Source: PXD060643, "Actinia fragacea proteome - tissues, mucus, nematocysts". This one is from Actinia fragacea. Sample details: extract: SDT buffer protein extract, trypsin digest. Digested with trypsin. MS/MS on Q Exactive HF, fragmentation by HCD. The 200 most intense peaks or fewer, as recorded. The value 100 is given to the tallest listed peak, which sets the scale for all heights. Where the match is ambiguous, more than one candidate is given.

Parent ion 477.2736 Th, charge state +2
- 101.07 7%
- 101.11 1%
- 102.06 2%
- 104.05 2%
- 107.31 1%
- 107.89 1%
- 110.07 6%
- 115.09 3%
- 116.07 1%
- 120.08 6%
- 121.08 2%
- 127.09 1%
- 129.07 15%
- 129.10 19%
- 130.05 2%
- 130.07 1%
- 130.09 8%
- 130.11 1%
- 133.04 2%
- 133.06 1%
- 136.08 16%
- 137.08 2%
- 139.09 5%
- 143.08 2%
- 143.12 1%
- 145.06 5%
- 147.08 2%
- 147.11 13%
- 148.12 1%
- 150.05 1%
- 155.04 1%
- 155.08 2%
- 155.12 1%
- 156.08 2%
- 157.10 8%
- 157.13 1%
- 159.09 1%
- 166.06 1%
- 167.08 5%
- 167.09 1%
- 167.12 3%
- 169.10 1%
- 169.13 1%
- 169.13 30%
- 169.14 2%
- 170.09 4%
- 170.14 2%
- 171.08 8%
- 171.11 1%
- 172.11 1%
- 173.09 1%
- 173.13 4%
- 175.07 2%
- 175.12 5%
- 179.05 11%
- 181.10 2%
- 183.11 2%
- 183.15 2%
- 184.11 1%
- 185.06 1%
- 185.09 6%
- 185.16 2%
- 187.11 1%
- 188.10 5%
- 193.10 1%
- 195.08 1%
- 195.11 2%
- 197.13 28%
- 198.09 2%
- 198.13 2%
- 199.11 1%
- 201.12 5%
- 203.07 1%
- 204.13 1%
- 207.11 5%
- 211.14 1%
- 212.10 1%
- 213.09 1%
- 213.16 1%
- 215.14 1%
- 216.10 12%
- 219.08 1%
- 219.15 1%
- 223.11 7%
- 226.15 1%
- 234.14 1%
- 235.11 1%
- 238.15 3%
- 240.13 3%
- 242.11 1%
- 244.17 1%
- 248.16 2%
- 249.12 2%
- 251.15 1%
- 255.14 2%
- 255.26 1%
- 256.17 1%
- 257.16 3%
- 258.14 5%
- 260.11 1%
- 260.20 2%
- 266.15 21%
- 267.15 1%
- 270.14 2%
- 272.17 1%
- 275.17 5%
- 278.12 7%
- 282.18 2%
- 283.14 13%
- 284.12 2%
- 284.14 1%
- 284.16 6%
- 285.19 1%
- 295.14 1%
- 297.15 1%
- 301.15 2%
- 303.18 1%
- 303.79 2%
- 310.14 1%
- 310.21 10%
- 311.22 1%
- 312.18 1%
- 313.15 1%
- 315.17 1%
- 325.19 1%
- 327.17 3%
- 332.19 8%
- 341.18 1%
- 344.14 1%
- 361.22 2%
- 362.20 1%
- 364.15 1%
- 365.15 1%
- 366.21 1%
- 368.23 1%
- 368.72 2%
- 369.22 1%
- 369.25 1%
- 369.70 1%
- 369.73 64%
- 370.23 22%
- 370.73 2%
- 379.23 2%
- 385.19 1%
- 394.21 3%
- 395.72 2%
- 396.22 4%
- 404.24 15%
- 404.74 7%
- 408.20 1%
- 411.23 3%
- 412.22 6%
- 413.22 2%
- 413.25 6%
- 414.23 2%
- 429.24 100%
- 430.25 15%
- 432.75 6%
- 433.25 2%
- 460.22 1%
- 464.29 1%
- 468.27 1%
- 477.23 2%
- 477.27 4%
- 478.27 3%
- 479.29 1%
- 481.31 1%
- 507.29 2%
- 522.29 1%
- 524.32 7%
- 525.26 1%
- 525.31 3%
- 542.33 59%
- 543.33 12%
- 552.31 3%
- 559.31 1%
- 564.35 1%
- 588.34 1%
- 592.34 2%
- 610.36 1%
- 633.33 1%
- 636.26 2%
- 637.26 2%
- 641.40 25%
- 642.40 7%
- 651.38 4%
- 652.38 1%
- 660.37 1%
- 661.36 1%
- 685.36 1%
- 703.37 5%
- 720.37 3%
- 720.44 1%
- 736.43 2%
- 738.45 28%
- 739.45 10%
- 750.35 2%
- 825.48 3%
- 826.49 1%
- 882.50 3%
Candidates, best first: {"AGSPVLPGQK": "99%"}
Formula: C42H72N12O13 | Theoretical neutral mass: 952.5342 Da | Mass error: -1.6 ppm | Share of listed intensity explained: 71% | Cleavages seen: 9 of 9 | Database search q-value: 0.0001 | From protein: Amine oxidase (LOC116296883, A0A6P8HWT9) | Position in protein: 387-396 | Observed mass: 952.533 Da | Specificity: one end was not made by the enzyme | Stretches of unproven order: none
Matched peaks:
a2 101.07
Imm-K 101.11
internal PG-CO 127.09
b2 129.07
y1-H2O 129.10
b2 iso1 130.07
y1-NH3 130.09
internal GS 145.06
y1 147.11
y1 iso1 148.12
internal PG 155.08
internal SP-CO 157.10
internal SP-H2O 167.08
internal PV-CO 169.13
internal PV-CO iso1 170.14
internal LP-CO 183.15
internal SP 185.09
internal VL-CO 185.16
a3 188.10
internal PV 197.13
b3-H2O 198.09
internal PV iso1 198.13
internal LP 211.14
internal VL 213.16
b3 216.10
internal GSP 242.11
y2-H2O 257.16
y2-NH3 258.14
internal SPV-H2O 266.15
internal SPV-H2O iso1 267.15
y2 275.17
internal PGQ 283.14
internal PGQ iso1 284.14
internal SPV 284.16
b4-H2O 295.14
internal PVL 310.21
internal PVL iso1 311.22
b4 313.15
y3-NH3 315.17
y3 332.19
internal GSPV 341.18
y7-NH3^2+ 361.22
y7^2+ 369.73
y7^2+ iso1 370.23
y7^2+ iso2 370.73
b5-H2O 394.21
internal LPGQ 396.22
y8-H2O^2+ 404.24
y8-H2O^2+ iso1 404.74
y4-H2O 411.23
b5 412.22
b5 iso1 413.22
y8^2+ 413.25
y4 429.24
y4 iso1 430.25
y9-H2O^2+ 432.75
y9-H2O^2+ iso1 433.25
internal PVLPG 464.29
prec-H2O^2+ 468.27
b6-H2O 507.29
y5 542.33
y5 iso1 543.33
internal PVLPGQ 592.34
y6 641.40
y6 iso1 642.40
b8-H2O 661.36
y7 738.45
y7 iso1 739.45
y8 825.48
y8 iso1 826.49
y9 882.50